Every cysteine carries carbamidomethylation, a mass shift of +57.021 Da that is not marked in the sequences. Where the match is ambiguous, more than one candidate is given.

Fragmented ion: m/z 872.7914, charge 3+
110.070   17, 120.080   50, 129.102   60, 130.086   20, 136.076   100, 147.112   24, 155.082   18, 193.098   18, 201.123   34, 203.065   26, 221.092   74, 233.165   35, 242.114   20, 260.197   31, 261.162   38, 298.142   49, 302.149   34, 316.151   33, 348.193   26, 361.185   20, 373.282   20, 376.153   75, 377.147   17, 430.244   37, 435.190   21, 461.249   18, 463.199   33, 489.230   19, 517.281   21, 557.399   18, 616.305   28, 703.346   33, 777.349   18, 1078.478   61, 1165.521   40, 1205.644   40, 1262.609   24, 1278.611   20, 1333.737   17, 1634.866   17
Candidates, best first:
1. YGVDSIFLSPGFKGESPYDIALLK	0.90
PTMs: none; Elemental formula: C124H186N26O36; Monoisotopic mass: 2615.3523 Da; Precursor mass error: +0.0 ppm; Matched intensity: 62%; From protein: Peptidase S1 domain-containing protein (LOC100340360, G1TRX0); Residues: 193-216; Organism: Oryctolagus cuniculus; Observed mass: 2615.352 Da; Order taken from the database: Y1-G2, V3-D4, S5-S9, P10-F12, G14-D19, I20-A21
Matched peaks:
- imm. F, 120.080
- y1-H2O, 129.102
- y1-NH3, 130.086
- imm. Y, 136.076
- y1, 147.112
- a2, 193.098
- b2, 221.092
- int(SPG), 242.114
- y2, 260.197
- int(DSI-H2O), 298.142
- b3-H2O, 302.149
- int(DSI), 316.151
- int(SIF), 348.193
- y3, 373.282
- int(PYD), 376.153
- int(PGFK), 430.244
- b4, 435.190
- y5, 557.399
- int(PGFKGE), 616.305
- y11, 1205.644
- y12, 1333.737
- y15, 1634.866

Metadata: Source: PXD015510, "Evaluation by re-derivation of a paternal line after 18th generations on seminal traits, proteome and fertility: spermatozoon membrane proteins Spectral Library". The analysed material came from Oryctolagus cuniculus cuniculus. Sample details: strain: paternal line R; material: spermatozoa. Proteins were proteolysed with trypsin. Note that the instrument was TripleTOF 5600.